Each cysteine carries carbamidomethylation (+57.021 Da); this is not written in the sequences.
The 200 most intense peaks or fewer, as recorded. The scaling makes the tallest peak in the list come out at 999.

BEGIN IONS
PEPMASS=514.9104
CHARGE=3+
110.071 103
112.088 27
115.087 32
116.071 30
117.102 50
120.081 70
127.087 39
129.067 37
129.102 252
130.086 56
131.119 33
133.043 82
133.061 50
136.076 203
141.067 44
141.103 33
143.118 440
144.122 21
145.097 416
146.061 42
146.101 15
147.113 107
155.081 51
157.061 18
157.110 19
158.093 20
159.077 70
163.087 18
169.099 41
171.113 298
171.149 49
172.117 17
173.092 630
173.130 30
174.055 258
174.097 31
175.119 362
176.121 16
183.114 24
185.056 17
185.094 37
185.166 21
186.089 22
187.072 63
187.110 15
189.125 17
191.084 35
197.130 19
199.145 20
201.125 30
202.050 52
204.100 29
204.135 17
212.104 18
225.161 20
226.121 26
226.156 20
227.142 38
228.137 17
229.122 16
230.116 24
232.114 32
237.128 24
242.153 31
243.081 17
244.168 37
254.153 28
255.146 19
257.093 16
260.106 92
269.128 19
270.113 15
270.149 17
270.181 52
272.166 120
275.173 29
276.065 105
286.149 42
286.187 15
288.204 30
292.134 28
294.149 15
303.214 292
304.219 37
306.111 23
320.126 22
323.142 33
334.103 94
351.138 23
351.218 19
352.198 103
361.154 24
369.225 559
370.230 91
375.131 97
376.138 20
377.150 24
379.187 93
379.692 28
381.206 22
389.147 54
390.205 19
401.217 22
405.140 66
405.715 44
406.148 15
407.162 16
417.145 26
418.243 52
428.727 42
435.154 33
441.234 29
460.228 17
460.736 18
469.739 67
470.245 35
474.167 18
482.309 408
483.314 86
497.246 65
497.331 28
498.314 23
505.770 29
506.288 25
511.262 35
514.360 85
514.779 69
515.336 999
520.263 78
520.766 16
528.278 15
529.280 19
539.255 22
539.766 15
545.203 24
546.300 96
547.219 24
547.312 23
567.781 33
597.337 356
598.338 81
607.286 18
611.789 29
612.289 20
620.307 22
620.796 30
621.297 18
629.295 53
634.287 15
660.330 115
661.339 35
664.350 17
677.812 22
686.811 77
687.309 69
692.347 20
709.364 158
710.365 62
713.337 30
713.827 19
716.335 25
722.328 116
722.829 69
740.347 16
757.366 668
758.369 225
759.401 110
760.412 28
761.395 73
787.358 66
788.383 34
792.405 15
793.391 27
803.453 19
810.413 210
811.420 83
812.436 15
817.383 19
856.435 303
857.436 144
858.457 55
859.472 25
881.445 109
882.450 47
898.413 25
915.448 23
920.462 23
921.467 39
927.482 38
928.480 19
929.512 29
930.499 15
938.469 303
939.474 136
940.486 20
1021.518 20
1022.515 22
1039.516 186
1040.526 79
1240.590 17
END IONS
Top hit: VADW[+31.9898]TGATYQDKR
Reliability: 90%
Formula: C66H99N19O24 | Bonds covered: 12 of 12 | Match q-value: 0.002 | Taxon: Homo sapiens | Measured neutral mass: 1541.709 Da
Peaks accounted for: 112.088: R-NH3 immonium, 136.076: Y immonium, 143.118: a2+, 144.122: a2+ isotope, 157.110: y1-H2O+, 158.093: y1-NH3+, 171.113: b2+, 172.117: b2+ isotope, 175.119: y1+, 176.121: y1+ isotope, 212.104: TGA-H2O internal, 230.116: TGA internal, 286.187: y2-NH3+, 303.214: y2+, 304.219: y2+ isotope, 401.217: y3-NH3+, 405.140: ADW[+31.9898] internal, 406.148: ADW[+31.9898] internal isotope, 418.243: y3+, 435.154: DW[+31.9898]T internal, 460.736: y8-H2O++, 469.739: y8++, 470.245: y8++ isotope, 511.262: y9-H2O++, 520.263: y9++, 520.766: y9++ isotope, 546.300: y4+, 629.295: y10++, 677.812: y11-H2O++, 686.811: y11++, 687.309: y11++ isotope, 709.364: y5+, 710.365: y5+ isotope, 722.328: y12++, 722.829: y12++ isotope, 792.405: y6-H2O+, 793.391: y6-NH3+, 810.413: y6+, 811.420: y6+ isotope, 881.445: y7+, 882.450: y7+ isotope, 920.462: y8-H2O+, 938.469: y8+, 939.474: y8+ isotope, 1039.516: y9+, 1040.526: y9+ isotope

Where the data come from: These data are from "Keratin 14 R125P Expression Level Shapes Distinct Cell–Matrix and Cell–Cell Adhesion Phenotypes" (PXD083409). Source species: Homo sapiens. Sample details: material: integrin adhesion complexes from keratinocytes; time: 72 h culture; extract: DTBP-crosslinked integrin adhesion complex isolation, in-gel trypsin digestion. For digestion, trypsin was used. The instrument used was Q Exactive HF.